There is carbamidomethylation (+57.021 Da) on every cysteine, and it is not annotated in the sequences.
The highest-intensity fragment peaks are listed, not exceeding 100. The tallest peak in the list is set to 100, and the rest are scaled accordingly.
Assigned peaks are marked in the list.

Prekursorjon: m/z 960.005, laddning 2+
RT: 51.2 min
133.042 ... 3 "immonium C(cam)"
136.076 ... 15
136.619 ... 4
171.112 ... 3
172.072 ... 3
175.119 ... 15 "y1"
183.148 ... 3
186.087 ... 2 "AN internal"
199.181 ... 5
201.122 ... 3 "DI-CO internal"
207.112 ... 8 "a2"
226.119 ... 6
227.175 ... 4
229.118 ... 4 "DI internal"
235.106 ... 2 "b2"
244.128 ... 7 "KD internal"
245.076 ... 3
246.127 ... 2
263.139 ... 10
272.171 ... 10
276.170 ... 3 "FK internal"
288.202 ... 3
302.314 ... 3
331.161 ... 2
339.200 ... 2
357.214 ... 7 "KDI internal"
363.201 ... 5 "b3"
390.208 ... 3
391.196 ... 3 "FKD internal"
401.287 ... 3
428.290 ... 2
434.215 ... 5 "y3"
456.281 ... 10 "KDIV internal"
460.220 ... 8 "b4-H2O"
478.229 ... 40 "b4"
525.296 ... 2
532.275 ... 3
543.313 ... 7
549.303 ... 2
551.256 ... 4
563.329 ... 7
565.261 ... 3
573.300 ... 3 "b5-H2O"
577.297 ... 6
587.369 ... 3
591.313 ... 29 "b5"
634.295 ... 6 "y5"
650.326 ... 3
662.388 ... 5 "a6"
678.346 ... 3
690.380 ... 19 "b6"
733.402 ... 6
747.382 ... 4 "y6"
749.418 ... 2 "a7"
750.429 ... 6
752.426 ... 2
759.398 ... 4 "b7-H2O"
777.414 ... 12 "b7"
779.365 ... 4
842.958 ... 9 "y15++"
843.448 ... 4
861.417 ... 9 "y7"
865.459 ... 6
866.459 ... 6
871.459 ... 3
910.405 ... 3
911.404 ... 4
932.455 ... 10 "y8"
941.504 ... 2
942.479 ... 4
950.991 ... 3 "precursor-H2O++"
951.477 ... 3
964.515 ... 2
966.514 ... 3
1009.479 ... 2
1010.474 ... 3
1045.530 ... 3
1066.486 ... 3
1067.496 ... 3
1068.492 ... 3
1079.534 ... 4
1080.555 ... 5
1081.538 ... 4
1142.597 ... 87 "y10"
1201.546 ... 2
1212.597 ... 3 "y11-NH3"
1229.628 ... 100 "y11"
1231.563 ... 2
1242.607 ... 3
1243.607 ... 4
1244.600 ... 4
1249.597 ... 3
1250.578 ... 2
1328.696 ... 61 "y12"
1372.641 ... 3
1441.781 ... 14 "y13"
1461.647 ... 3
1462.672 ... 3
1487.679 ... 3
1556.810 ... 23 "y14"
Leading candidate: SFKDIVSPLANLAECVR
Certainty: 0.99
Modified residues: only the fixed ones
Elemental formula: C84H139N23O26S
Explained intensity: 68%
Cleavages seen: 12 of 16
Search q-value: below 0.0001
Residues the ladder does not order: S1-F2, P8-L9, A13-E14, C15-V16

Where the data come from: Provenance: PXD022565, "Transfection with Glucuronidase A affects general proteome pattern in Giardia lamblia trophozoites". Source organism: Giardia duodenalis assemblage B. Trophozoite pellets lysed in 8 M urea, reduced, alkylated, acetone precipitated, trypsin digested; 500 ng injected in triplicate on EASY-nLC 1000 C18 60 min gradient, Q Exactive HF, top-15 data-dependent acquisition. Experimental condition: strain: WBC6; material: trophozoites; genotype: wild type (untransfected); medium: modified TYI-S-33. Proteins were cut into peptides with trypsin. Run on Q Exactive HF, fragmented with HCD.